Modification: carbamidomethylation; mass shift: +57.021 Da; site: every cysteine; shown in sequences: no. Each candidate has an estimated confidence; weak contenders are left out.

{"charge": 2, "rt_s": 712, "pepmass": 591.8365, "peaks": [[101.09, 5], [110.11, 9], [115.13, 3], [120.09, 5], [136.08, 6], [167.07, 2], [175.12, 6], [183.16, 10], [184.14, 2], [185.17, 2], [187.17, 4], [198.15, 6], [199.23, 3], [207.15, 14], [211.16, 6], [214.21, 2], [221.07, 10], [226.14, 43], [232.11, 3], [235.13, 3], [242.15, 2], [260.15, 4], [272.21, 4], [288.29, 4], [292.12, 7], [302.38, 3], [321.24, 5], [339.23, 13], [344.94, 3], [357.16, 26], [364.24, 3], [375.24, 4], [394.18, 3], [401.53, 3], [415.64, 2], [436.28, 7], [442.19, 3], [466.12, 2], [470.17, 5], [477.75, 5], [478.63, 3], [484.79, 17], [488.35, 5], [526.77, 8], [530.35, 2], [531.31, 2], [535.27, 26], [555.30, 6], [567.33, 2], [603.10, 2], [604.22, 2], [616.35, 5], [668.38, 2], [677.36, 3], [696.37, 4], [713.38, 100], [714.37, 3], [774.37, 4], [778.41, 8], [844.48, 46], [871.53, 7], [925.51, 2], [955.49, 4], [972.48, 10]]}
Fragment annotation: 175.12 is y1 +R | 288.29 is y2 +I | 375.24 is y3 +S | 488.35 is y4 +L | 616.35 is y5 +Q | 713.38 is y6 +P | 844.48 is y7 +M | 972.48 is y8 +Q | 535.27 is y9^2 +P | 211.16 is b2 +LP | 339.23 is b3 +Q | 470.17 is b4 +M | 567.33 is b5 +P | 696.37 is y6-NH3 | 955.49 is y8-NH3 | 321.24 is b3-H2O | 677.36 is b6-H2O | 183.16 is a2 | 442.19 is a4 | 357.16 is y6^2 or y3-H2O | 714.37 is y6 isotope
Candidate: LPQMPQLSIR (prob. 99%)
Chemical formula: C52H91N15O14S
Calculated mass: 1181.6591 Da
Error: -0.5 ppm
Bond coverage: 9 of 9
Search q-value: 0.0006
Residues the ladder does not order: none

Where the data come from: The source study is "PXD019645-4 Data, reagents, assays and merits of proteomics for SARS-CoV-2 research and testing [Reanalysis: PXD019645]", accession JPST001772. Enzyme: trypsin. MS/MS acquired on Orbitrap Fusion Lumos. Fragment masses are of low resolution, good to about 0.5 m/z.